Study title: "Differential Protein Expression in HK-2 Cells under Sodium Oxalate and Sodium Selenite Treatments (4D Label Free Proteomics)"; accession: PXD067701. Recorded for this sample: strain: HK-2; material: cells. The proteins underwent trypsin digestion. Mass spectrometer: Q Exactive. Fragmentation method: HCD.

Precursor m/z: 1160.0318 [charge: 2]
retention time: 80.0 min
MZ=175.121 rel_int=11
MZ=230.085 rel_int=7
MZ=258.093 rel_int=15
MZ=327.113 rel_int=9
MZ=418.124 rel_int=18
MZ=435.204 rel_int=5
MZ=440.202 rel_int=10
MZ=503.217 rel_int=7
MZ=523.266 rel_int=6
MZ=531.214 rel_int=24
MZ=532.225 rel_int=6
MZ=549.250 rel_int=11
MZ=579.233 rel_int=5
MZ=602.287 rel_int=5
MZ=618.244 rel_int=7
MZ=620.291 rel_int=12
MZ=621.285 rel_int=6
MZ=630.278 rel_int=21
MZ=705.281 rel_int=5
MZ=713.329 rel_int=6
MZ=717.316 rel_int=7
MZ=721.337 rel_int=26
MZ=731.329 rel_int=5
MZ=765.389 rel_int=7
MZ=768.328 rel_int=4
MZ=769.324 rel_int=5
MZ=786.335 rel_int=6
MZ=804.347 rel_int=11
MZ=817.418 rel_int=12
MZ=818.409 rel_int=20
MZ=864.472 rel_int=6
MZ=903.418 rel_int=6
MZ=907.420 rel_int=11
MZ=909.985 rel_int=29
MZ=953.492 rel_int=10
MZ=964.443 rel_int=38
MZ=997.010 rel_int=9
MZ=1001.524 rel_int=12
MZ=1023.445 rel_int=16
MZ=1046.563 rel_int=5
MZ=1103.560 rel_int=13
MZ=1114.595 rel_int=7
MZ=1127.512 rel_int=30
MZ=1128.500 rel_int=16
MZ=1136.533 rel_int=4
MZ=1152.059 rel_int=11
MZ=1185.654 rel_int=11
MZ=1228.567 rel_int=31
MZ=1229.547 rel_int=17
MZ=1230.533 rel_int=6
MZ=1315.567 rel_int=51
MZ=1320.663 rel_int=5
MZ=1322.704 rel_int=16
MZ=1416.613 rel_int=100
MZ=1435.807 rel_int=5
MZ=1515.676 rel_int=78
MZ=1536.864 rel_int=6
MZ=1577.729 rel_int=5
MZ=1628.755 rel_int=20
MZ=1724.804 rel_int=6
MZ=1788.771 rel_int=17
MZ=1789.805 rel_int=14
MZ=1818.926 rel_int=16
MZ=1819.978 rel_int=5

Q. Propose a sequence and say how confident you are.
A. VSSPC(cam)C(cam)IVTSTYGWTANMER
Est. probability: 0.99

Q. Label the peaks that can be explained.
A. 175.121 is y1, 258.093 is PC(cam) internal, 418.124 is PC(cam)C(cam) internal, 435.204 is y3, 531.214 is b5, 532.225 is y4-NH3, 549.250 is y4, 602.287 is y5-H2O, 620.291 is y5, 630.278 is PC(cam)C(cam)IV internal, 721.337 is y6, 731.329 is PC(cam)C(cam)IVT internal, 786.335 is b7-H2O, 804.347 is b7, 903.418 is b8, 907.420 is y7, 964.443 is y8, 1023.445 is y17++, 1127.512 is y9, 1228.567 is y10, 1315.567 is y11, 1416.613 is y12, 1515.676 is y13, 1628.755 is y14, 1788.771 is y15

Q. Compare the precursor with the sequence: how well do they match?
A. The calculated m/z equals 1160.0138; accordingly, the error equals +15.5 ppm.

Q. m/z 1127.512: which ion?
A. m/z 1127.512 = y9; the last 9 residues (YGWTANMER), charge 1+.

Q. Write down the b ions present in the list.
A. b5, b7 and b8.